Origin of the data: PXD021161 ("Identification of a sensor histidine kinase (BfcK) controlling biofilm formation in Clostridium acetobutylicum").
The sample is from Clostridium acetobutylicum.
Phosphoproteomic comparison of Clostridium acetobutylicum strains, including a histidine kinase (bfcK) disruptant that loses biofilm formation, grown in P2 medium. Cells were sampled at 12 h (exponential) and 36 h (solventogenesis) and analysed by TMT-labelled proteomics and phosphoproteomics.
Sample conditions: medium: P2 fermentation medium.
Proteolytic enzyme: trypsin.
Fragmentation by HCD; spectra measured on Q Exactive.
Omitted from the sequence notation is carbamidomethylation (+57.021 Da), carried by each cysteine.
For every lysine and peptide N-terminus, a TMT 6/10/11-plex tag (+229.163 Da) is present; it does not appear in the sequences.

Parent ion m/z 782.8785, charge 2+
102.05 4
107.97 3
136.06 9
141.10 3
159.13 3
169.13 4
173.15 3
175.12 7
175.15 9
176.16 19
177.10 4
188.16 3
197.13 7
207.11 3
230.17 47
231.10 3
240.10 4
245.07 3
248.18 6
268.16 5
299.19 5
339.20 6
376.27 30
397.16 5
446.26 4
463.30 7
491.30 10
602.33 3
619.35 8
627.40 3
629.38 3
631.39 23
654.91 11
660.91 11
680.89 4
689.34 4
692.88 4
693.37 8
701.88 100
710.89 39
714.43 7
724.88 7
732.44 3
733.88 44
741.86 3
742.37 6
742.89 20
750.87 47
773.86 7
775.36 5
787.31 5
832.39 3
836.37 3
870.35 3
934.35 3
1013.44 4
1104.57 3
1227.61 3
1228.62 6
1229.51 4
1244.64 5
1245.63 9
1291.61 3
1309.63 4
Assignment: S[Phospho]FNEM[Oxidation]PASK (near certain, 99%)
Molecular formula: C59[13C]8H108N13[15N]2O23PS | Matched intensity: 38% | Cleavages seen: 5 of 8 | Protein match: NADPH-dependent glutamate synthase beta chain (CA_C0764, Q97L02) | Location: 271-279 | Species: Clostridium acetobutylicum | Observed mass: 1563.742 Da
Labelled peaks: 102.05 immonium E | 230.17 tag ion | 376.27 y(1) | 397.16 b(1) | 446.26 b(2)-H3PO4 | 463.30 y(2) | 631.39 y(4) | 689.34 b(4)-H3PO4 | 714.43 y(5)-CH4SO | 733.88 p-H3PO4^2 | 750.87 p-CH4SO^2 | 773.86 p-H2O^2 | 787.31 b(4) | 836.37 b(5)-H3PO4 | 870.35 b(5)-CH4SO | 934.35 b(5)